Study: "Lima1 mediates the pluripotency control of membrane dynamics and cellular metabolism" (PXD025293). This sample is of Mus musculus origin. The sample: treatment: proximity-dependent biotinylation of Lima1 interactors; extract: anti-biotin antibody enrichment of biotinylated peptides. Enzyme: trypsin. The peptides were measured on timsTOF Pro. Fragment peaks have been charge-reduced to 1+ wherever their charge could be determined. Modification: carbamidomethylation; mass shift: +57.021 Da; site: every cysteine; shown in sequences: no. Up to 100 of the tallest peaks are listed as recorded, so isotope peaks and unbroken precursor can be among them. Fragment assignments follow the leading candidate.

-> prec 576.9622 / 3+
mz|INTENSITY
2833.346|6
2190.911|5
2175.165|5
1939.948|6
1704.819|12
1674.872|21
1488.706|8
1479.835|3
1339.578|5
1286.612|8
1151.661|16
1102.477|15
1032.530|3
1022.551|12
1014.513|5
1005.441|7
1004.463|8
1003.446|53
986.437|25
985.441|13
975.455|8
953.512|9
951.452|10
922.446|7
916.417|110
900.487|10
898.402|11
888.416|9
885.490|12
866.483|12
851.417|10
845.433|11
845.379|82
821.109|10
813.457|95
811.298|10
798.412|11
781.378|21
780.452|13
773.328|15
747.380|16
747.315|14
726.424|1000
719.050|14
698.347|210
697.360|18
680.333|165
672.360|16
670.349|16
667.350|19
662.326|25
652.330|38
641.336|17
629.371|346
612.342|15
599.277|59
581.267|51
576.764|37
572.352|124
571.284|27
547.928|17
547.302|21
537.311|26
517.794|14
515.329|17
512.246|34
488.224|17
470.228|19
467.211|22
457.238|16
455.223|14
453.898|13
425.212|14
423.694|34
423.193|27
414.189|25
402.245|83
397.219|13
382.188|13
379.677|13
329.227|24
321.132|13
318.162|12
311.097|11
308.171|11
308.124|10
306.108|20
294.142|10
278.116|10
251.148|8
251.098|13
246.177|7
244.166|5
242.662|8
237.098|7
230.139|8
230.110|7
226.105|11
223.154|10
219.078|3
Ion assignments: y4 402.25, y5 +L 515.33, y6 +G 572.35, y7 +G 629.37, y8 +P 726.42, y9 +S 813.46, b4 425.21, b5 +S 512.25, b6 +S 599.28, b7 +V 698.35, b8 +M[Oxidation] 845.38, b8^2 423.19, b9 +A 916.42, b10 +S 1003.45, y7-17 612.34, y10-18 866.48, b6-18 581.27, b7-18 680.33, b8-64 781.38, b8-18^2 414.19, b9-18 898.40, b10-18 985.44, a4 397.22, a7 670.35, a10 975.46, parent-17^3 571.28, internal M[Oxidation]A 219.08, internal LH-28 223.15, internal LH 251.15, internal M[Oxidation]AS 306.11
Call: SSLHSSVM[Oxidation]ASPGGLGAVR
Estimated confidence: firm, 99%
Precursor mass error: +1.3 ppm
Share of listed intensity explained: 74%
Bonds covered: 11 of 17
Protein: Anillin (Anln, Q8K298)
Residues: 915-932
Observed mass: 1727.865 Da